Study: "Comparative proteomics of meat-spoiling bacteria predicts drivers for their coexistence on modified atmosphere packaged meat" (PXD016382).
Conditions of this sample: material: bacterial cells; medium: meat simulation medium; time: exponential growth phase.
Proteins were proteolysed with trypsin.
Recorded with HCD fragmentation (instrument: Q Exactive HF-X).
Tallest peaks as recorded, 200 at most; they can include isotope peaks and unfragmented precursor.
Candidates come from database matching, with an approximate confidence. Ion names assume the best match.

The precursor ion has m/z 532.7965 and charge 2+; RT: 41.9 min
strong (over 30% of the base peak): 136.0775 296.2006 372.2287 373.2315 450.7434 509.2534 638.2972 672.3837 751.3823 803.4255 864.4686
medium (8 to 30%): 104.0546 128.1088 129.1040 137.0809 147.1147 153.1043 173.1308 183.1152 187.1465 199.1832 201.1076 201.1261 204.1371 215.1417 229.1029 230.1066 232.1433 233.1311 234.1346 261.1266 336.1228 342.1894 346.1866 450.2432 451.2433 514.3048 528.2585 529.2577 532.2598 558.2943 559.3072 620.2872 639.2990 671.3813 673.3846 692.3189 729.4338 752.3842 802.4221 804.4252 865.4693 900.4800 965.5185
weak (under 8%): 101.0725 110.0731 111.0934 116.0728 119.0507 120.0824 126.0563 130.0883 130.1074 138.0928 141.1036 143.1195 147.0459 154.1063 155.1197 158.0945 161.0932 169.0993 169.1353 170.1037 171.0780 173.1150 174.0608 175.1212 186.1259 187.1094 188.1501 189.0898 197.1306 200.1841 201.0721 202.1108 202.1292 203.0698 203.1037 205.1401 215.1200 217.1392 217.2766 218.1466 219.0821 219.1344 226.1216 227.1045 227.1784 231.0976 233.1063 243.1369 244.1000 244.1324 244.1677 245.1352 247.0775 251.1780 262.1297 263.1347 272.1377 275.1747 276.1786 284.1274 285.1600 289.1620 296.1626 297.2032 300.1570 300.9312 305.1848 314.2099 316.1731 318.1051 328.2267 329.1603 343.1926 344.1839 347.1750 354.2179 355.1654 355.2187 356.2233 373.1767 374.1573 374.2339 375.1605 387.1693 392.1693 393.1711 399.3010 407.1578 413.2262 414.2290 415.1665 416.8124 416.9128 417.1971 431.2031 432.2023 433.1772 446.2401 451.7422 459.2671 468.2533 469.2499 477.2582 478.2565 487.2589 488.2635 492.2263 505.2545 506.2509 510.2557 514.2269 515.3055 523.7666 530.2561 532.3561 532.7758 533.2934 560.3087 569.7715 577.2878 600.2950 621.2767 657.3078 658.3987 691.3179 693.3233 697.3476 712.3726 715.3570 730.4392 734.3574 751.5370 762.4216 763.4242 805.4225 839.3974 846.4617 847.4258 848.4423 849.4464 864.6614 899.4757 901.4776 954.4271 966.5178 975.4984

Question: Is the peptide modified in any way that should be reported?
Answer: No, there is none to report.

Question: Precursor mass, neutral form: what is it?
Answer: With 1.00728 as the proton mass, (m/z − 1.00728) × 2 = 1063.578 Da.

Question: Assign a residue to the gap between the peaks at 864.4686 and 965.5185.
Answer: The spacing comes out at 101.0499. That corresponds to threonine (T), residue mass 101.0477.

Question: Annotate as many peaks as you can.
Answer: 175.1212 (y(1) +R); 289.1620 (y(2) +N); 346.1866 (y(3) +G); 509.2534 (y(4) +Y); 638.2972 (y(5) +E); 751.3823 (y(6) +I); 864.4686 (y(7) +L); 965.5185 (y(8) +T); 201.1261 (b(2) +VT); 314.2099 (b(3) +L); 158.0945 (y(1)-NH3); 272.1377 (y(2)-NH3); 329.1603 (y(3)-NH3); 492.2263 (y(4)-NH3); 620.2872 (y(5)-H2O); 621.2767 (y(5)-NH3); 734.3574 (y(6)-NH3); 846.4617 (y(7)-H2O); 183.1152 (b(2)-H2O); 296.2006 (b(3)-H2O); 173.1308 (a(2)); 328.2267 (internal TLI); 356.2233 (internal LIE); 136.0775 (immonium Y); 137.0809 (immonium Y isotope); 202.1292 (b(2) isotope); 297.2032 (b(3)-H2O isotope); 510.2557 (y(4) isotope); 639.2990 (y(5) isotope); 752.3842 (y(6) isotope); 865.4693 (y(7) isotope); 966.5178 (y(8) isotope)

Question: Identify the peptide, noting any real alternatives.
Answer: VTLIEYGNR [0.98]
Apparently also in the isolation window: YPMLADPAGK, charge 2, m/z 531.77; its peaks: 147.1147 (y(1)); 204.1371 (y(2)); 261.1266 (b(2)); 275.1747 (y(3)); 372.2287 (y(4)); 392.1693 (b(3)); 487.2589 (y(5)); 505.2545 (b(4)); 558.2943 (y(6)); 671.3813 (y(7)); 691.3179 (b(6)); 802.4221 (y(8)); 899.4757 (y(9))